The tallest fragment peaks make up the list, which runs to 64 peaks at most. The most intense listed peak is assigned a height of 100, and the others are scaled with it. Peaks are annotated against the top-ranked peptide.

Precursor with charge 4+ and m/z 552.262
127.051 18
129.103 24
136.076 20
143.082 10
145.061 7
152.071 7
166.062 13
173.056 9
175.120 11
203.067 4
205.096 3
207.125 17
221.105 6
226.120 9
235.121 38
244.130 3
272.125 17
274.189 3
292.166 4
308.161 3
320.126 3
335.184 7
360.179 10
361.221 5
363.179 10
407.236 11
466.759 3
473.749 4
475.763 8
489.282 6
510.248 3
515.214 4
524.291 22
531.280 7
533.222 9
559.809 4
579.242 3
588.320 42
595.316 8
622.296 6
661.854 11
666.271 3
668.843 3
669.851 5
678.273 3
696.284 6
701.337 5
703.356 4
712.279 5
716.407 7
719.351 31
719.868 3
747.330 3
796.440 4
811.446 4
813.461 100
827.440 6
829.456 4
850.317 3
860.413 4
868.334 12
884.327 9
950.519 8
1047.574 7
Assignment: not identified

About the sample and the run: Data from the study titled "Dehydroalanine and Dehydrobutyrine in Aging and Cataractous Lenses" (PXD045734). This sample is of Homo sapiens origin. Sample details: material: lens fiber cells; extract: urea-insoluble fraction; lens region: outer nucleus. The protease used was trypsin. The instrument was Q Exactive, and the fragmentation method was HCD.